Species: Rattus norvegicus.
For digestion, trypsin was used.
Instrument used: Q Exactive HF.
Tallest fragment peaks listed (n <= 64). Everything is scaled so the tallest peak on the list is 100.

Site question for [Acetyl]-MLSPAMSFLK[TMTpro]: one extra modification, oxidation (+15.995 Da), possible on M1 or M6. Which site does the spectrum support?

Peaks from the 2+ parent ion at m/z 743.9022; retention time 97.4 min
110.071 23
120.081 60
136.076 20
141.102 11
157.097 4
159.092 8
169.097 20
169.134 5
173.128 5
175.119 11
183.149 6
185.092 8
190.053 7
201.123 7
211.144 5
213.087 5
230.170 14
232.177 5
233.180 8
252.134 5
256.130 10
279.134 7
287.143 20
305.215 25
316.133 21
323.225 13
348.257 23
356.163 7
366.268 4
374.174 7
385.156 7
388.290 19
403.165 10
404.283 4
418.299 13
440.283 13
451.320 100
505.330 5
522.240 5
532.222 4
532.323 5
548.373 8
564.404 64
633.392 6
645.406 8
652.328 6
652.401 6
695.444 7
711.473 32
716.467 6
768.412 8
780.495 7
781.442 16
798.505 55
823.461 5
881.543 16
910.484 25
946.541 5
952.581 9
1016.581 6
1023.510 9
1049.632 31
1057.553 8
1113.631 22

The residue carrying it is M6: [Acetyl]-MLSPAM[Oxidation]SFLK[TMTpro]. Fits M6, not M1: b2 at 287.143, b3 at 374.174 and y7 at 1113.631.

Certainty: very strong
Peak assignments: 120.08 = Imm-F | 141.10 = int. PA-CO | 157.10 = int. SP-CO | 169.10 = int. PA | 173.13 = int. LS-CO | 185.09 = int. SP | 201.12 = int. LS | 256.13 = int. SPA | 287.14 = b2 | 305.22 = intact tag | 316.13 = int. PAM[Oxidation] | 356.16 = b3-H2O | 374.17 = b3 | 403.17 = int. SPAM[Oxidation] | 451.32 = y1 | 564.40 = y2 | 711.47 = y3 | 780.50 = y4-H2O | 798.51 = y4 | 881.54 = y5-CH4SO | 952.58 = y6-CH4SO | 1016.58 = y6 | 1049.63 = y7-CH4SO | 1113.63 = y7